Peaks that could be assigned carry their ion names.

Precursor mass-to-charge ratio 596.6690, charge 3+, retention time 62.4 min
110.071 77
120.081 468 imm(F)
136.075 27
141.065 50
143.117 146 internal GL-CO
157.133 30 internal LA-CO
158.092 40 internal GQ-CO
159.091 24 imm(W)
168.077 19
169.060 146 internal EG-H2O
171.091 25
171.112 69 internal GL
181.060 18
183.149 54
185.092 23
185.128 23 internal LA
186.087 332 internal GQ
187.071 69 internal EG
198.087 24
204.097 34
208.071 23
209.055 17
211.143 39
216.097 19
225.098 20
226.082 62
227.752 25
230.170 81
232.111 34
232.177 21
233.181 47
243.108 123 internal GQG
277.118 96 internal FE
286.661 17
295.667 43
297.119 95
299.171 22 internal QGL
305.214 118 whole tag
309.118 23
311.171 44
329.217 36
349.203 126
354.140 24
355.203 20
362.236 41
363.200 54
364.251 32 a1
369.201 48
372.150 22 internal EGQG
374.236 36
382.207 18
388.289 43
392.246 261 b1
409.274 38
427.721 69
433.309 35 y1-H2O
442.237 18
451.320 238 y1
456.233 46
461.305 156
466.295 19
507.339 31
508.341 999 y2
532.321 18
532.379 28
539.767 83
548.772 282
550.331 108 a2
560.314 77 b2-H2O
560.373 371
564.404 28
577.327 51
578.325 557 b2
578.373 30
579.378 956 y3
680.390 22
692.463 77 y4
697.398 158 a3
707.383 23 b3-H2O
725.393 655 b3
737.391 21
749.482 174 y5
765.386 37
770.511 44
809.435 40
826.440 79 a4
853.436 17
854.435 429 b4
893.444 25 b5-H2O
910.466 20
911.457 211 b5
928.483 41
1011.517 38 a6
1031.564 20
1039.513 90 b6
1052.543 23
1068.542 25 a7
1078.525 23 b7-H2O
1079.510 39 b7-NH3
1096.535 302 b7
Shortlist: {"(tmtpro)-SWFEGQGLAGK(tmtpro)": "almost certain"}
PTMs: a TMTpro tag on the N-terminus and a TMTpro tag on K11
Calculated monoisotopic mass: 1786.9863 Da
Mass error: -0.6 ppm
Explained intensity: 71%
Bond coverage: 10 of 10
From protein: Protein unc-45 homolog A (UNC45A, Q9H3U1)
Position in protein: 401-411
Taxon: Homo sapiens
Precursor neutral mass: 1786.985 Da
Order not shown by the fragments: none

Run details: organism=Homo sapiens. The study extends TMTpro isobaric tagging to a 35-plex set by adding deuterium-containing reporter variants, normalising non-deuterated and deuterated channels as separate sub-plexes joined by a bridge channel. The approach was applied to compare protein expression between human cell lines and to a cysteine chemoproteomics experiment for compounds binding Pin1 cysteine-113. Conditions of this sample: material: cells. Proteolysis: trypsin. For these spectra the fragmentation method was HCD.